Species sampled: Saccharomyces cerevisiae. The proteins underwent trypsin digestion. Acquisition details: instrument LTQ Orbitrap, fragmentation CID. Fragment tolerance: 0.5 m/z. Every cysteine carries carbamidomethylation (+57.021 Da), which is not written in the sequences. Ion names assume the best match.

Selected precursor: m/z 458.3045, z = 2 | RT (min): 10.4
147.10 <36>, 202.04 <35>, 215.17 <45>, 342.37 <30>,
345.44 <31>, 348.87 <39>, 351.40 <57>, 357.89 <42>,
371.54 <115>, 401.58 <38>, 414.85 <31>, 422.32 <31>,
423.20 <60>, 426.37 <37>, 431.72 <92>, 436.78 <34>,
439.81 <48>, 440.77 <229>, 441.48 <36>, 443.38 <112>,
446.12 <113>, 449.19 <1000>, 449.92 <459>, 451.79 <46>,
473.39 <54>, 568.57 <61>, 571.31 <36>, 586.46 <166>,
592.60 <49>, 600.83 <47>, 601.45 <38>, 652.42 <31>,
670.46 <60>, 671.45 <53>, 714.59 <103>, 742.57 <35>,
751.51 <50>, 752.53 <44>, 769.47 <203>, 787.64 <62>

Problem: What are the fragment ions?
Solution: [(147.10, "y1 +K"), (473.39, "y4 +KVV"), (586.46, "y5 +I"), (714.59, "y6 +K"), (357.89, "y6++"), (414.85, "y7++ +N"), (202.04, "b2 +SN"), (443.38, "b4 +KI"), (571.31, "b5 +K"), (670.46, "b6 +V"), (769.47, "b7 +V"), (652.42, "b6-H2O"), (751.51, "b7-H2O"), (449.19, "prec-H2O++")]

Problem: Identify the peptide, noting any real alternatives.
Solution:
* SNKIKVVK (99%)

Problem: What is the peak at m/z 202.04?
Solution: m/z 202.04: b2, the first 2 residues (SN), charge 1+.

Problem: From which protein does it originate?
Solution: Large ribosomal subunit protein eL34A (RPL34A, P87262), residues 17 to 24 (not unique: other genes encoding it, 1).

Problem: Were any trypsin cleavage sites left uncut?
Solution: The sequence shows 2: after K3 and K5.

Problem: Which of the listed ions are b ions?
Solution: b2, b4, b5, b6 and b7.